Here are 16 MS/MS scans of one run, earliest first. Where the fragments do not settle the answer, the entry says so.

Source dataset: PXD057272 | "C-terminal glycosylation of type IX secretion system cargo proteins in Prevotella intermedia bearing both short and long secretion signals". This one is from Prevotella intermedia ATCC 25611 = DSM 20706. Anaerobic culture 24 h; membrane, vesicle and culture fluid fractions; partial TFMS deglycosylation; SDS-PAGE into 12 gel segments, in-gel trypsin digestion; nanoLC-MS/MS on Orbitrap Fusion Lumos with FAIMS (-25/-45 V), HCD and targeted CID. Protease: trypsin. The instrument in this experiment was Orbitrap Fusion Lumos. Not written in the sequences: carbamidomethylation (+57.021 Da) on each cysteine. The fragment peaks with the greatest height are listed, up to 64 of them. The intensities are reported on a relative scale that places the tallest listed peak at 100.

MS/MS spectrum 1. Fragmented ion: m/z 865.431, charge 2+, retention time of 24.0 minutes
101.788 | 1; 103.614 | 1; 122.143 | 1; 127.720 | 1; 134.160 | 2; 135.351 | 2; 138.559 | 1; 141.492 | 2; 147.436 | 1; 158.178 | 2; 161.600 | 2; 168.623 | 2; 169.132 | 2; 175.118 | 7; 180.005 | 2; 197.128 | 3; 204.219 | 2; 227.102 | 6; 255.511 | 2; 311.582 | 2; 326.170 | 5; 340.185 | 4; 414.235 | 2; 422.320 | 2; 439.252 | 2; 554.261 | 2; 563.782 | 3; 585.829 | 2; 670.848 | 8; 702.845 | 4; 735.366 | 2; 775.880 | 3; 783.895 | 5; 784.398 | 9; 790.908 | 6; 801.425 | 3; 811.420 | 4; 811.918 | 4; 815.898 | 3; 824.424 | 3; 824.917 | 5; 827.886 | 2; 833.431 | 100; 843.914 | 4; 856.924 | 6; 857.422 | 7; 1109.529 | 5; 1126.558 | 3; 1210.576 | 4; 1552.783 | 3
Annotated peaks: none
Possible sequences: no reliable match

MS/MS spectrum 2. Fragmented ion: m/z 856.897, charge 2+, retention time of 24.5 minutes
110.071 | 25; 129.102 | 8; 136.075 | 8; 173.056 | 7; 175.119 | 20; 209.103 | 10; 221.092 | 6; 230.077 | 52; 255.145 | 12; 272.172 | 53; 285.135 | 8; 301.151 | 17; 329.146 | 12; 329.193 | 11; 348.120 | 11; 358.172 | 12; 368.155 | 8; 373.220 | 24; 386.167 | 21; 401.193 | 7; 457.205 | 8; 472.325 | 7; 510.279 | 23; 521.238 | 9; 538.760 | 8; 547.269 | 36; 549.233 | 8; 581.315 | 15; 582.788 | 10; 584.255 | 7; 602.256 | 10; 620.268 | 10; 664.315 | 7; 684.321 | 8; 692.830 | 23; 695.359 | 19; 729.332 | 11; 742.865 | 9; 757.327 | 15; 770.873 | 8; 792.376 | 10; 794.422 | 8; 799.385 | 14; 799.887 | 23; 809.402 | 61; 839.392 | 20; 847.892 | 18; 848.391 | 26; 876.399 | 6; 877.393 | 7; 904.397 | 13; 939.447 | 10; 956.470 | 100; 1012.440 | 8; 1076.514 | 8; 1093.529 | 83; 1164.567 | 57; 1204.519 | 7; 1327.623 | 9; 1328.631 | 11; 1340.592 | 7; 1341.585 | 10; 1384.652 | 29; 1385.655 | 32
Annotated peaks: 136.075 -> Y immonium | 175.119 -> y1 | 373.220 -> y3 | 538.760 -> y9-NH3^2 | 547.269 -> y9^2 | 549.233 -> int. QQYE | 602.256 -> b5-H2O | 620.268 -> b5 | 684.321 -> y11-H2O^2 | 847.892 -> precursor-H2O^2 | 848.391 -> precursor-NH3^2 | 1076.514 -> y9-NH3 | 1093.529 -> y9
Possible sequences: {"AQQYEKTSM(ox)EQPTR": "less likely, 35%"}

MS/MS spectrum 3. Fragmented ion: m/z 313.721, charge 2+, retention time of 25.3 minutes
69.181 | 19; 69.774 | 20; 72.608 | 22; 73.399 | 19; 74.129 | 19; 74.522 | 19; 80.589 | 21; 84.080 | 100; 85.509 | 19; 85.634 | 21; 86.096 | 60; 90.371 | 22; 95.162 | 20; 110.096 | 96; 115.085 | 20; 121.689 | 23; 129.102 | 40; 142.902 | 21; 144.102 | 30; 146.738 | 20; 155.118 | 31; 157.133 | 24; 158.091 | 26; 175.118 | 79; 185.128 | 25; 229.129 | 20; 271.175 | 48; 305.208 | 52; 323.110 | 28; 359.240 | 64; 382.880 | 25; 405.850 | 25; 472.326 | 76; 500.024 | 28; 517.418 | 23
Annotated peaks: none
Possible sequences: none found

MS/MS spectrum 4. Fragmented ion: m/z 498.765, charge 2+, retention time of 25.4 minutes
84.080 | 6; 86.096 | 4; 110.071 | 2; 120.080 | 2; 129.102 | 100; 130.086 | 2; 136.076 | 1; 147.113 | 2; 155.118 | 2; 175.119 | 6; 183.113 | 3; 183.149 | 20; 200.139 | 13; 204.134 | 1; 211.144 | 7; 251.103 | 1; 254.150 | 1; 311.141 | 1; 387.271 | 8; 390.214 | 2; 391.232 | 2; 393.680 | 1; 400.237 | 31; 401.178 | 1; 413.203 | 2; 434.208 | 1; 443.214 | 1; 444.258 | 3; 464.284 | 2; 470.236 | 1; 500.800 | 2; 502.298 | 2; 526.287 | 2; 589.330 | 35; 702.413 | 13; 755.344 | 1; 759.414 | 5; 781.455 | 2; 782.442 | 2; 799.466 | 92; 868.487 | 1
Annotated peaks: none
Possible sequences: no peptide assigned

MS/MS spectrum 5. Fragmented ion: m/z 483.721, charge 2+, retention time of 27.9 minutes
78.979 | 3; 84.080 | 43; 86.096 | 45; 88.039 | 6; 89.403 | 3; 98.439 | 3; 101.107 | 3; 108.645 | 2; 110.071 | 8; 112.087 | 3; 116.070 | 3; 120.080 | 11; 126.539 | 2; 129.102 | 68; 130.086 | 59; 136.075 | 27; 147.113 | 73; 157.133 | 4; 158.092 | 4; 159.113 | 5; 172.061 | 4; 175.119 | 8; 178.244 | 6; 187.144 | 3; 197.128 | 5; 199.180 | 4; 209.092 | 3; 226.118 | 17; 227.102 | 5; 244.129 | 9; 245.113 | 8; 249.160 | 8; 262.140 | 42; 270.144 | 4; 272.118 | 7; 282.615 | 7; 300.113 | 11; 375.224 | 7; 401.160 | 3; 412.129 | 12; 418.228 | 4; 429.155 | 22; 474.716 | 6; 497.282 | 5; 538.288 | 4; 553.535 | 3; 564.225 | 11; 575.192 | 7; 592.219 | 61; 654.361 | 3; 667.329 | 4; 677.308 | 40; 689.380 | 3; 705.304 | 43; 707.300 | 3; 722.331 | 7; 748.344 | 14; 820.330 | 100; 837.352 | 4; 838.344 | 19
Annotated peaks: none
Possible sequences: not identified

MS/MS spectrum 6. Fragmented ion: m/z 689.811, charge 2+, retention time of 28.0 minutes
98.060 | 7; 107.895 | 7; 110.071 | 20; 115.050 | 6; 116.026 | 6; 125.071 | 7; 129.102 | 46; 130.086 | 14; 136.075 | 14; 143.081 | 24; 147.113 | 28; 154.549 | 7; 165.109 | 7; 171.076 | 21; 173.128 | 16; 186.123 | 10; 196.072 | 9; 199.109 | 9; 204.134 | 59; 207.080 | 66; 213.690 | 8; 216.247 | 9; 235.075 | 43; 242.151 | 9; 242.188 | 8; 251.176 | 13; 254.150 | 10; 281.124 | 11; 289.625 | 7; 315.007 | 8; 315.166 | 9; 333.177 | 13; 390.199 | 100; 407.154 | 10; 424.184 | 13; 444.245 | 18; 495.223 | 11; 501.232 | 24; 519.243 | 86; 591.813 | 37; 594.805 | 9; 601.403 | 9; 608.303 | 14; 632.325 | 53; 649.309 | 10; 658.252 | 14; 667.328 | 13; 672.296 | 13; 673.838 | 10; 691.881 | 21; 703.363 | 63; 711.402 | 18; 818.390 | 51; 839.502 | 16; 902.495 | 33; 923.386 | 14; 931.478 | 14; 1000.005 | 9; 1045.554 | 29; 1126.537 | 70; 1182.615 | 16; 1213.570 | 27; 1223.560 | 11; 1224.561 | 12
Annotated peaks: none
Possible sequences: unidentified

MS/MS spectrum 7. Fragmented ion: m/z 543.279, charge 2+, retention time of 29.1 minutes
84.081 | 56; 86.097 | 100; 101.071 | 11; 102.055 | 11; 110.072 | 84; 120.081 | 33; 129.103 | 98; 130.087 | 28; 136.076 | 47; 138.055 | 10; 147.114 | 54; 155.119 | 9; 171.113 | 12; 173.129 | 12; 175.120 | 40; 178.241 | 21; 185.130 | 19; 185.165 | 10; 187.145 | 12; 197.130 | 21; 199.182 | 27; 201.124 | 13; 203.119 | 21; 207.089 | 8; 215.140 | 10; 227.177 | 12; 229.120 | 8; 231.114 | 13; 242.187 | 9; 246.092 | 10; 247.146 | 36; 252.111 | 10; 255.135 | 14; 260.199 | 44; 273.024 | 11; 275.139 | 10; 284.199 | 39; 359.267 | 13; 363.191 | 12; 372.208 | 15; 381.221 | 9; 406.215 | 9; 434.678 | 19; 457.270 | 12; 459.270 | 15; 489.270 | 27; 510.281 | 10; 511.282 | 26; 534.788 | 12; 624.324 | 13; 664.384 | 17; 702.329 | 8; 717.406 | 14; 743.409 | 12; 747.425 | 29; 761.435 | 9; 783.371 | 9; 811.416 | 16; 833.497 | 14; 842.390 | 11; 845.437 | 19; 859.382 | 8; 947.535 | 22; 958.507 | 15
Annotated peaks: none
Possible sequences: unidentified

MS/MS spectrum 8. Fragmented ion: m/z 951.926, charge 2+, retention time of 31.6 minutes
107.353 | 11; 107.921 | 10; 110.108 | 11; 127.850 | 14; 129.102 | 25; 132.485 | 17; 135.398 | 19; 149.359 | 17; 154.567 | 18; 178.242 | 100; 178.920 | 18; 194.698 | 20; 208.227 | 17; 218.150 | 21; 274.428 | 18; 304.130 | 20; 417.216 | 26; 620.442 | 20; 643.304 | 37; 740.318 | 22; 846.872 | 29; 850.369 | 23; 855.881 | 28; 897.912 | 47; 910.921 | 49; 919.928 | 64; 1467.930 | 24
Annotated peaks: none
Possible sequences: unassigned

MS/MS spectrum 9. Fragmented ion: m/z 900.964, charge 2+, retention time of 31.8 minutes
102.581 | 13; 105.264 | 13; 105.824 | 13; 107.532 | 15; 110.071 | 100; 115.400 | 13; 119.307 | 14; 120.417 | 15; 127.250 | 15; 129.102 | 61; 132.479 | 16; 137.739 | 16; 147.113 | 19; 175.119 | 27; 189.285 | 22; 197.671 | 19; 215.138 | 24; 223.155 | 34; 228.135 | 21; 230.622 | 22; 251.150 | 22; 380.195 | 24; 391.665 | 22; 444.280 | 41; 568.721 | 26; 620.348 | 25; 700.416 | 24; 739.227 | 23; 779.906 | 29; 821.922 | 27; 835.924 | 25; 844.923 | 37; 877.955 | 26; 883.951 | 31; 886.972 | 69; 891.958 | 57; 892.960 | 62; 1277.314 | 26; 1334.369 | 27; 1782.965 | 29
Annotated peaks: none
Possible sequences: unassigned

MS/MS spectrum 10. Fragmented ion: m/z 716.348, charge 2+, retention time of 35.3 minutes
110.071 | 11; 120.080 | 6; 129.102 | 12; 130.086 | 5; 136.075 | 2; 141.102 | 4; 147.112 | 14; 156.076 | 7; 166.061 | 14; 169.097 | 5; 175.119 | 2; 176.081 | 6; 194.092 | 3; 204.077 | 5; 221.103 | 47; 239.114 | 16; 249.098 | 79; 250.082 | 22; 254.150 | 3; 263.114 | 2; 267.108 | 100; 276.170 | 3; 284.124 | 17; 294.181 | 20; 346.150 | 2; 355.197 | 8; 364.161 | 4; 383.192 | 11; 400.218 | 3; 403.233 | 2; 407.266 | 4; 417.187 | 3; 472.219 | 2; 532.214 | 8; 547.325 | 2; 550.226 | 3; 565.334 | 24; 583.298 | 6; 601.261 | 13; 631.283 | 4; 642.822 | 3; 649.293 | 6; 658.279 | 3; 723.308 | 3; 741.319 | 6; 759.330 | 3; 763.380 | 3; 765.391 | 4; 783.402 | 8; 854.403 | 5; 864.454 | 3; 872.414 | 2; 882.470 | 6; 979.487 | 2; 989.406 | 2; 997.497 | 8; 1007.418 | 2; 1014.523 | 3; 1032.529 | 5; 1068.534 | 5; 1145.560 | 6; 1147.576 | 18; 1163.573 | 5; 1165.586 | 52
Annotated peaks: none
Possible sequences: no reliable match

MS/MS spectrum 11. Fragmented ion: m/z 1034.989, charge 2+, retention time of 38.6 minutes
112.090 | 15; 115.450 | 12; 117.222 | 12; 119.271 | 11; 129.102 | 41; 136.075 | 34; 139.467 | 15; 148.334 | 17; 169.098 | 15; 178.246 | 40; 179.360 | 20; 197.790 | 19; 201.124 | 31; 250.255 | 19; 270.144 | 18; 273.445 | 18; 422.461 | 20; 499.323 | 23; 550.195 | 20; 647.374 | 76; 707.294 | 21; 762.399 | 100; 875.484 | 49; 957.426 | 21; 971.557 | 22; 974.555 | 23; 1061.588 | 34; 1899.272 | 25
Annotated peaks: none
Possible sequences: no peptide assigned

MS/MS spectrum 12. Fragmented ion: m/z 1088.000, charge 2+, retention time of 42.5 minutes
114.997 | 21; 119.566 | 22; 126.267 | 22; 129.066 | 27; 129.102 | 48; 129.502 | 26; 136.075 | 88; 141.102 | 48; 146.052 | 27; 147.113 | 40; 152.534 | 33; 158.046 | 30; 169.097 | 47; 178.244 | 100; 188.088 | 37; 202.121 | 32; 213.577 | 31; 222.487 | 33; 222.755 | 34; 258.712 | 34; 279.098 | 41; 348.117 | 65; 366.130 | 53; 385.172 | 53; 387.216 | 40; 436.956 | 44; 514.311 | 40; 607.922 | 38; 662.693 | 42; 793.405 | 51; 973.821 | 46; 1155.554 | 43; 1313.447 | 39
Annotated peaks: none
Possible sequences: not identified

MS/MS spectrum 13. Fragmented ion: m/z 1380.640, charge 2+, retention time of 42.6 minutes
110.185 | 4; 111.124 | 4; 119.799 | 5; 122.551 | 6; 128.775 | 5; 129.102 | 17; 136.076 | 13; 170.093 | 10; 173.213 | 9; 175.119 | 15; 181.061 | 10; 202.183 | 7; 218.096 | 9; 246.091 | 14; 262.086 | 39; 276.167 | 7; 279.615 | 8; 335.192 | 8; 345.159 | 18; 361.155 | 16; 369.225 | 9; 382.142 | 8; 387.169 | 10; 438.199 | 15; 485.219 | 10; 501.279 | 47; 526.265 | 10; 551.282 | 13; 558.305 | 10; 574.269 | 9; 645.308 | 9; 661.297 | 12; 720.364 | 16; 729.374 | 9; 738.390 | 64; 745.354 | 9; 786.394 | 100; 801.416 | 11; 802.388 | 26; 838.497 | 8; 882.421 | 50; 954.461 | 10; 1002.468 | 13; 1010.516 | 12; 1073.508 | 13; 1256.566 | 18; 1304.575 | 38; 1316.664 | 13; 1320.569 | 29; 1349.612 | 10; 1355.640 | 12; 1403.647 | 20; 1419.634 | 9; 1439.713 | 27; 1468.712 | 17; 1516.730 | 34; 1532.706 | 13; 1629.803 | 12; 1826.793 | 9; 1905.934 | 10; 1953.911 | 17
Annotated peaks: none
Possible sequences: unknown

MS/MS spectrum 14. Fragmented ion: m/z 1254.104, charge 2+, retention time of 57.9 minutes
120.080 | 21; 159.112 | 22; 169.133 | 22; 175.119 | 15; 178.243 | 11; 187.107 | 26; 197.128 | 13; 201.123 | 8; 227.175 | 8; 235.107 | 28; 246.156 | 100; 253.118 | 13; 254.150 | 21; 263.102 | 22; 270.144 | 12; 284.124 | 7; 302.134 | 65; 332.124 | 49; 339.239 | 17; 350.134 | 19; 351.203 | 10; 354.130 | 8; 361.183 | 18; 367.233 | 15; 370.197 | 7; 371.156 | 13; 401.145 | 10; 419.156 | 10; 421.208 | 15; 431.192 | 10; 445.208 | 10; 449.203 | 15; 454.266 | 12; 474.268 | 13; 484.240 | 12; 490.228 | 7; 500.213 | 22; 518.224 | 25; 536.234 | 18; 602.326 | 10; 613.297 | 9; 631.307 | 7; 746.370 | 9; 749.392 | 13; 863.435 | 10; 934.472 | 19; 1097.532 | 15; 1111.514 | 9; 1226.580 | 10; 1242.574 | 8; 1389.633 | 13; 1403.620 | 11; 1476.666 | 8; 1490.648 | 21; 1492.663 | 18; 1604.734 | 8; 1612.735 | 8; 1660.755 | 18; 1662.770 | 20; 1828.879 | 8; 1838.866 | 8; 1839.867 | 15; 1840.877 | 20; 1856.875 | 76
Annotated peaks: none
Possible sequences: no reliable match

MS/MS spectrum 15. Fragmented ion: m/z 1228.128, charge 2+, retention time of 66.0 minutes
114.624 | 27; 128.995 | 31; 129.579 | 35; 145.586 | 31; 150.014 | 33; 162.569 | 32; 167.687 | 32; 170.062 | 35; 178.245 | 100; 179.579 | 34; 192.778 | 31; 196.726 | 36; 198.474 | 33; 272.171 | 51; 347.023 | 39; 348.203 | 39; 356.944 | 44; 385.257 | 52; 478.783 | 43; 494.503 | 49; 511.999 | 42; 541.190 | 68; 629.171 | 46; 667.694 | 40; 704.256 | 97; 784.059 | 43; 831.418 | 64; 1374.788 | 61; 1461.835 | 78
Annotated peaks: none
Possible sequences: no reliable match

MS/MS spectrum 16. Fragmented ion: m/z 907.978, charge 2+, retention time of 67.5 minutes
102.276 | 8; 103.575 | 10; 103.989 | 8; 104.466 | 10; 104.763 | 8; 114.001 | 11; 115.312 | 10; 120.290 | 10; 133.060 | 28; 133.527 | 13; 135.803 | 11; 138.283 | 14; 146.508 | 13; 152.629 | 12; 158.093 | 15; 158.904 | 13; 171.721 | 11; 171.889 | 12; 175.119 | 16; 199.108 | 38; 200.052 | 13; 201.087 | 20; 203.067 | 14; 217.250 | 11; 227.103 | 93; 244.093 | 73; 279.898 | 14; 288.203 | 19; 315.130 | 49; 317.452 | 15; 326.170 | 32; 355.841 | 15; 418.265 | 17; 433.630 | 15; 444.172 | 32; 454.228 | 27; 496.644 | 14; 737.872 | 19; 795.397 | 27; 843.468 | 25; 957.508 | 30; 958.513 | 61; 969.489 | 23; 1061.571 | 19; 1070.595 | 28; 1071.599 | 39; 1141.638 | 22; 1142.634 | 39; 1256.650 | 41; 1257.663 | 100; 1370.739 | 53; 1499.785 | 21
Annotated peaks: none
Possible sequences: unidentified
A peptide near this m/z would explain some peaks: DQAEIDALNAQINELR, charge 2, m/z 906.96; its peaks: 175.119 -> y1 | 244.093 -> b2 | 288.203 -> y2 | 315.130 -> b3 | 444.172 -> b4 | 843.468 -> y7 | 957.508 -> y8 | 1070.595 -> y9 | 1141.638 -> y10